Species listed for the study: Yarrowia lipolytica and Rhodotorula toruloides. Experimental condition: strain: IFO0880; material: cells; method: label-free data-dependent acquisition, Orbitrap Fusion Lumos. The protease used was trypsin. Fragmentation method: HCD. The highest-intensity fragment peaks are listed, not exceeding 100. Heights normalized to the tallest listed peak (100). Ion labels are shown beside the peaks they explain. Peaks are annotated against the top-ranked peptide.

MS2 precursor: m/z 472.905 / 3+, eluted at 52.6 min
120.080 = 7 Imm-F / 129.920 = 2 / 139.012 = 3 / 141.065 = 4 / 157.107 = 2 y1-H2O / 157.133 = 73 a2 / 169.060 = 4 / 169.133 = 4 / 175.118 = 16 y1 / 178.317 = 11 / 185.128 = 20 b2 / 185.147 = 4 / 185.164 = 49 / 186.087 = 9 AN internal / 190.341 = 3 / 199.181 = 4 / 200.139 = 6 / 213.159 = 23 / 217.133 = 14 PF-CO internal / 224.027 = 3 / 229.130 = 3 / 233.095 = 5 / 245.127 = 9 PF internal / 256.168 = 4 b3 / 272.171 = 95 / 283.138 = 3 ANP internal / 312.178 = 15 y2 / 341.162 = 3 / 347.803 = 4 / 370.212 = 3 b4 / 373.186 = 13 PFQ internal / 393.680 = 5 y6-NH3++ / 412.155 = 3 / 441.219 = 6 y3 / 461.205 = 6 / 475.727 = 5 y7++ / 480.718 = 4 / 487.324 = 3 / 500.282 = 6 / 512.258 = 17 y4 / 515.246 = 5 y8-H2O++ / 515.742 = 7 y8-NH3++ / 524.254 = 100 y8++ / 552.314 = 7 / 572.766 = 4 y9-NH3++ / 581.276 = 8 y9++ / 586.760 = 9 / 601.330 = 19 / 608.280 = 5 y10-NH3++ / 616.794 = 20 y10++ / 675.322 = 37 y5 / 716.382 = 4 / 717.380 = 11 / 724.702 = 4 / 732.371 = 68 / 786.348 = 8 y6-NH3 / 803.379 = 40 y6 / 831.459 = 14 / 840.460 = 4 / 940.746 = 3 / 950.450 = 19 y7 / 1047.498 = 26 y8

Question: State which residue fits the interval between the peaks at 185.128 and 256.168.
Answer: With a residue mass of 71.037, alanine (A) matches the gap of 71.040.

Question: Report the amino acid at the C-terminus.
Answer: R = arginine.

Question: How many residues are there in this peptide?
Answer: Peptide length = 12 residues.

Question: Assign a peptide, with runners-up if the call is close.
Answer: AIANPFQYAEHR
Probability: 0.99

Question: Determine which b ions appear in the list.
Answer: b2, b3 and b4.

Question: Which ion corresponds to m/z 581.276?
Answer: m/z 581.276 corresponds to y9++, i.e. the last 9 residues (NPFQYAEHR), charge 2+.